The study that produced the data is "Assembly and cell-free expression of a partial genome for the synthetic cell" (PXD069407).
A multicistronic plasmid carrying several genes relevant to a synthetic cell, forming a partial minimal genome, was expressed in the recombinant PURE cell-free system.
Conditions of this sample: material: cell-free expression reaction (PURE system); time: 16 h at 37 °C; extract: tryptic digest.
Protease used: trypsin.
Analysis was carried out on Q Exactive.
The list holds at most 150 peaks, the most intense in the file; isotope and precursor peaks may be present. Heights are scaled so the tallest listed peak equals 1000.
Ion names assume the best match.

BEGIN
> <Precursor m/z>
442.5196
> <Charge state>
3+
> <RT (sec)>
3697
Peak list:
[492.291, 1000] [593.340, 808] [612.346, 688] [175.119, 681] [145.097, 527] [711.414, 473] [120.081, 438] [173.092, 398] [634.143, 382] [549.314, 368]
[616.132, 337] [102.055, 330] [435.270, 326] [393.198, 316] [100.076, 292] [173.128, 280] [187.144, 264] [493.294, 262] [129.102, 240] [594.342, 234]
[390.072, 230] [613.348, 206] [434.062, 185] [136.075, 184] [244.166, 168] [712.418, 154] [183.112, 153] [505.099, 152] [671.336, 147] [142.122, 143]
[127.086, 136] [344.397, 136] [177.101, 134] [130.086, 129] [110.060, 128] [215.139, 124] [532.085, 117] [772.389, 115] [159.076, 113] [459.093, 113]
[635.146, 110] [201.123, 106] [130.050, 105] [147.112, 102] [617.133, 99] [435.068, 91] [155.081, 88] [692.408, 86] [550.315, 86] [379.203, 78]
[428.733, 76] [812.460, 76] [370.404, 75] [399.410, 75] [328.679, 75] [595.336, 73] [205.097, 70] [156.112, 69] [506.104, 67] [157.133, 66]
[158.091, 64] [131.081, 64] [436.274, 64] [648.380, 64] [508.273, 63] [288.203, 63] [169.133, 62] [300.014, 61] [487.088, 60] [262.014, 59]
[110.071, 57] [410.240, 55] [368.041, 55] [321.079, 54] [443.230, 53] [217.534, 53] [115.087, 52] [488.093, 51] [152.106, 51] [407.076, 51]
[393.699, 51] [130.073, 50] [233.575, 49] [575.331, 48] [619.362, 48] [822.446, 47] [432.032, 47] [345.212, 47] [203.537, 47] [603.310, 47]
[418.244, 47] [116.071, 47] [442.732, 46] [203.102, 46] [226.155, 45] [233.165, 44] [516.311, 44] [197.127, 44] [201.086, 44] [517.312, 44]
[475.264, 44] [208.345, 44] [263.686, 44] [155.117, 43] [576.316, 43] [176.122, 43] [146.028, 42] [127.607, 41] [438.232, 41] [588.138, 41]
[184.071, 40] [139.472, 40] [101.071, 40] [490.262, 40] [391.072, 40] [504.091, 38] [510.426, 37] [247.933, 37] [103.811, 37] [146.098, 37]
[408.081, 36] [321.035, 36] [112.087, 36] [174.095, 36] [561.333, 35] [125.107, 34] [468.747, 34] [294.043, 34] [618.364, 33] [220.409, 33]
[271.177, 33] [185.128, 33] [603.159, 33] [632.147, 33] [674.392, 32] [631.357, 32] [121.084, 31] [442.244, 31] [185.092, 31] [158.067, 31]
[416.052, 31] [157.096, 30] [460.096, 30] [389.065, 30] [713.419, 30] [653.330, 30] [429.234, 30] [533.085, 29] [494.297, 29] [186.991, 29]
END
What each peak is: y1 +R at 175.119, y2 +I at 288.203, y3 +F at 435.270, y4 +G at 492.291, y5 +T at 593.340, y6 +V at 692.408, b3 +E[Cation:Fe]HN at 434.062, b3(2+) at 217.534, b4 +A at 505.099, b5 +E at 634.143, y1-NH3 at 158.091, y2-NH3 at 271.177, y3-NH3 at 418.244, y4-NH3 at 475.264, y5-H2O at 575.331, y5-NH3 at 576.316, y6-H2O at 674.392, y8-NH3(2+) at 438.232, b3-H2O at 416.052, b4-H2O at 487.088, b5-H2O at 616.132, Imm-E at 102.055, Imm-H at 110.071, Imm-R-NH3 at 112.087, Imm-F at 120.081, Imm-F iso1 at 121.084, y1 iso1 at 176.122, b3 iso1 at 435.068, y3 iso1 at 436.274, y4 iso1 at 493.294, y4 iso2 at 494.297, b4 iso1 at 506.104, y5 iso1 at 594.342, b5-H2O iso1 at 617.133, b5 iso1 at 635.146
Putative peptide: EHNAEVTGFIR with an iron(III) ion in place of three protons (+52.911 Da); the site is not settled - highly likely